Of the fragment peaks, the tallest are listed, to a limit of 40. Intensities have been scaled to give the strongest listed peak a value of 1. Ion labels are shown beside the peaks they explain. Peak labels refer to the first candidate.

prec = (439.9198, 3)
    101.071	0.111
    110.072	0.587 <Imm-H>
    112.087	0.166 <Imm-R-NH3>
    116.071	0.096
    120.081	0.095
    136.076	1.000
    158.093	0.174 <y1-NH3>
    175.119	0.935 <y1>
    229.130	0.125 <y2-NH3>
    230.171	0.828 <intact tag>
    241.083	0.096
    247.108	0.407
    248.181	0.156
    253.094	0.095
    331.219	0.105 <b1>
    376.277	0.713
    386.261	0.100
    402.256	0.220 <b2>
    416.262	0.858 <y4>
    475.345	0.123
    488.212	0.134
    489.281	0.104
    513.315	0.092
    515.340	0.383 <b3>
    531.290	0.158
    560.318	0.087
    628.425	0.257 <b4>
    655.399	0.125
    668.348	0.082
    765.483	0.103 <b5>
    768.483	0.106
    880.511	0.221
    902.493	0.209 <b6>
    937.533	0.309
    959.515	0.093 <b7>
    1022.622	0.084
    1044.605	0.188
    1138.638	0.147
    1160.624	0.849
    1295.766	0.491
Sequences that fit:
1) [TMT6plex]-TALIHDGLAR, carrying a sodium ion in place of a proton (+21.982 Da) at an undetermined site: 90%
From protein: Small ribosomal subunit protein eS12 (RPS12, P25398) | Position in protein: 24-33 | Organism: Homo sapiens

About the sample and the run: Sample: Homo sapiens. The sample: strain: iPSC line with NKX2-1 GFP and SFTPC tdTomato reporters; material: iPSC-derived alveolar epithelial type 2 cells; genotype: doxycycline-inducible KRAS G12D in AAVS1; extract: whole proteome; tmt mix: doxycycline vs vehicle. Enzyme used for proteolysis: trypsin. MS instrument: Q Exactive HF-X. Where isotope peaks gave a fragment's charge, it was converted to its singly charged m/z.